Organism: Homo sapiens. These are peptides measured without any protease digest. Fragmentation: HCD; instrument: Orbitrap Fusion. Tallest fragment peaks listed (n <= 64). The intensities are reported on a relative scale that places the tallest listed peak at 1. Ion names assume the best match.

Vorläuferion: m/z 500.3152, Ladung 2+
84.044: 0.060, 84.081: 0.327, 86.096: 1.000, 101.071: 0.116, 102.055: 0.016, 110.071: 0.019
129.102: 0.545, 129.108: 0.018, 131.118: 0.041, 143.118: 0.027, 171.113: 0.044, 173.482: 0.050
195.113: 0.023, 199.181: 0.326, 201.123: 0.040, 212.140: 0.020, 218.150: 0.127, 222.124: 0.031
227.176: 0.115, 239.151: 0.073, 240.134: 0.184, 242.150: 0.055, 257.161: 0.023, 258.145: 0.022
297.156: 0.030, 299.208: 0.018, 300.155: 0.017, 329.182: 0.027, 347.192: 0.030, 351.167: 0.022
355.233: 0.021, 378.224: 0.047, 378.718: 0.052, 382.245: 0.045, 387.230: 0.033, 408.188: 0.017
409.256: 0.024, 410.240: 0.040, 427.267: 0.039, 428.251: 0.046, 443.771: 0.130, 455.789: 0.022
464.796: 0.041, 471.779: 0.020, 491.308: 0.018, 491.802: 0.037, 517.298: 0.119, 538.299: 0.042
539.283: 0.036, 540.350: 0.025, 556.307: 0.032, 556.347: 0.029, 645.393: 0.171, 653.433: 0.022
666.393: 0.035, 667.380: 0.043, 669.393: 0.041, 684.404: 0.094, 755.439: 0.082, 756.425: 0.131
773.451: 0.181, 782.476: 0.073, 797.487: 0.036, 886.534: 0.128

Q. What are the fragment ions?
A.
y2: 218.15
y3: 347.19
y5: 517.30
y6: 645.39
y7: 773.45
y7^2+: 387.23
y8: 886.53
y8^2+: 443.77
b2: 227.18
b3: 355.23
b5: 540.35
b6: 653.43
b7: 782.48
b8^2+: 455.79
y2-17: 201.12
y3-18: 329.18
y7-18: 755.44
y7-17: 756.43
y7-18^2+: 378.22
y7-17^2+: 378.72
a2: 199.18
parent-18^2+: 491.31
parent-17^2+: 491.80
internal-GL-28: 143.12
internal-GL: 171.11
internal-EK-18: 240.13
internal-LQ: 242.15
internal-QK: 257.16
internal-EK: 258.15
internal-KGL: 299.21
internal-GLE: 300.16
internal-LQKG: 427.27
internal-KGLE: 428.25
immonium E-18: 84.04
immonium K-17: 84.08
immonium L/I: 86.10
immonium Q: 101.07
immonium E: 102.06

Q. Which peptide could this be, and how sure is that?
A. ILQKGLEKA
Certainty: 0.99
Competing matches: none in contention

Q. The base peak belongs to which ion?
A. Ion immonium L/I is the peak at m/z 86.096: the immonium ion of leucine or isoleucine.

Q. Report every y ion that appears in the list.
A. y2, y3, y5, y6, y7 and y8.